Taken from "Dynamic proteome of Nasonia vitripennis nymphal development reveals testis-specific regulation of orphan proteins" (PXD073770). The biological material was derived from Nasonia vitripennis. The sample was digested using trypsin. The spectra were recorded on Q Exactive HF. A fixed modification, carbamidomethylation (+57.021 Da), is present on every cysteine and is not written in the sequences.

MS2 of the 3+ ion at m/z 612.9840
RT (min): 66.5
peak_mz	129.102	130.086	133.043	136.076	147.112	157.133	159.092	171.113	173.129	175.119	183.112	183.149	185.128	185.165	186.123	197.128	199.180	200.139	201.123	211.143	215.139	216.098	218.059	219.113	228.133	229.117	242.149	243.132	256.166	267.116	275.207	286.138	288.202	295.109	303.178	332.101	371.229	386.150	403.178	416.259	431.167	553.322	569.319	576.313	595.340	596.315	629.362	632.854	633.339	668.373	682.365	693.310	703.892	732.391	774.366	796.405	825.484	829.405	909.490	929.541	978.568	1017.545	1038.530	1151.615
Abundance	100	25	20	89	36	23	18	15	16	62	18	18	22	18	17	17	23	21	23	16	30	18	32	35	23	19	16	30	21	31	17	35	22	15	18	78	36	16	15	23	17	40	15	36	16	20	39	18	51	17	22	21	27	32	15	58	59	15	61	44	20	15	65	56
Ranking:
* CGNVAAILELNEHLQR, probability 99%
Theoretical neutral mass: 1835.9312 Da | Mass error: -0.6 ppm | Intensity explained: 37% | Bonds covered: 14 of 15 | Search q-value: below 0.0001 | Protein's organism: Nasonia vitripennis | Observed mass: 1835.930 Da | Order not fixed by the main ion series: C1-G2
Interpreted peaks: 133.043 a1; 175.119 y1; 218.059 b2; 242.149 int. VAA; 256.166 int. AAI; 303.178 y2; 332.101 b3; 403.178 a4; 416.259 y3; 431.167 b4; 553.322 y4; 576.313 y9^2+; 632.854 y10^2+; 668.373 y11^2+; 682.365 y5; 703.892 y12^2+; 796.405 y6; 909.490 y7; 1038.530 y8; 1151.615 y9